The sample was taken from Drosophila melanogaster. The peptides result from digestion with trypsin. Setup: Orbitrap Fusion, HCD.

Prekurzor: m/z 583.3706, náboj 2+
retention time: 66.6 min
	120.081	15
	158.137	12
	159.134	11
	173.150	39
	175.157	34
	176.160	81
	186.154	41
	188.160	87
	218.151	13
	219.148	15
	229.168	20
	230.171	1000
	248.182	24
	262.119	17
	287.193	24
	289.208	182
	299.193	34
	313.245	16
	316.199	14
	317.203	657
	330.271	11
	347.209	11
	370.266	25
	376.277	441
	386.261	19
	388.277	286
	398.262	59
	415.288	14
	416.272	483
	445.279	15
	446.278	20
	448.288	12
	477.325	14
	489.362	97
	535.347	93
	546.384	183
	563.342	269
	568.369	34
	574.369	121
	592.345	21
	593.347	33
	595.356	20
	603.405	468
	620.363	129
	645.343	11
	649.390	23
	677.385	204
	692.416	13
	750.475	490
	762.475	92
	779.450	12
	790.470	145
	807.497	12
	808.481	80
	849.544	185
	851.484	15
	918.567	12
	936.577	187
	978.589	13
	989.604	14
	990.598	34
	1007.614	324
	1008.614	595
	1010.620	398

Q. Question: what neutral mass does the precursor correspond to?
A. The expression (m/z − 1.00728) × 2 evaluates to 1164.727 Da.

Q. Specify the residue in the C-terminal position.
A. K = lysine.

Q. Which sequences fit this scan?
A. [TMT6plex]-SVFGGLK[TMT6plex]
Est. probability: 0.99

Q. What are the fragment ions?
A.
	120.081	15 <imm. F>
	158.137	12 <unassigned>
	159.134	11 <unassigned>
	173.150	39 <unassigned>
	175.157	34 <unassigned>
	176.160	81 <unassigned>
	186.154	41 <unassigned>
	188.160	87 <unassigned>
	218.151	13 <unassigned>
	219.148	15 <unassigned>
	229.168	20 <unassigned>
	230.171	1000 <cleaved tag>
	248.182	24 <unassigned>
	262.119	17 <internal-FGG>
	287.193	24 <unassigned>
	289.208	182 <a1>
	299.193	34 <unassigned>
	313.245	16 <unassigned>
	316.199	14 <unassigned>
	317.203	657 <b1>
	330.271	11 <unassigned>
	347.209	11 <unassigned>
	370.266	25 <unassigned>
	376.277	441 <y1>
	386.261	19 <unassigned>
	388.277	286 <a2>
	398.262	59 <b2-H2O>
	415.288	14 <unassigned>
	416.272	483 <b2>
	445.279	15 <unassigned>
	446.278	20 <unassigned>
	448.288	12 <unassigned>
	477.325	14 <unassigned>
	489.362	97 <y2>
	535.347	93 <a3>
	546.384	183 <y3>
	563.342	269 <b3>
	568.369	34 <unassigned>
	574.369	121 <p-H2O^2+>
	592.345	21 <unassigned>
	593.347	33 <unassigned>
	595.356	20 <unassigned>
	603.405	468 <y4>
	620.363	129 <b4>
	645.343	11 <unassigned>
	649.390	23 <a5>
	677.385	204 <b5>
	692.416	13 <unassigned>
	750.475	490 <y5>
	762.475	92 <a6>
	779.450	12 <unassigned>
	790.470	145 <b6>
	807.497	12 <unassigned>
	808.481	80 <unassigned>
	849.544	185 <y6>
	851.484	15 <unassigned>
	918.567	12 <unassigned>
	936.577	187 <unassigned>
	978.589	13 <unassigned>
	989.604	14 <unassigned>
	990.598	34 <unassigned>
	1007.614	324 <unassigned>
	1008.614	595 <unassigned>
	1010.620	398 <unassigned>

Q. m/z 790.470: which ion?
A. The peak at m/z 790.470 is the ion b6, which here means the first 6 residues (SVFGGL), charge 1+.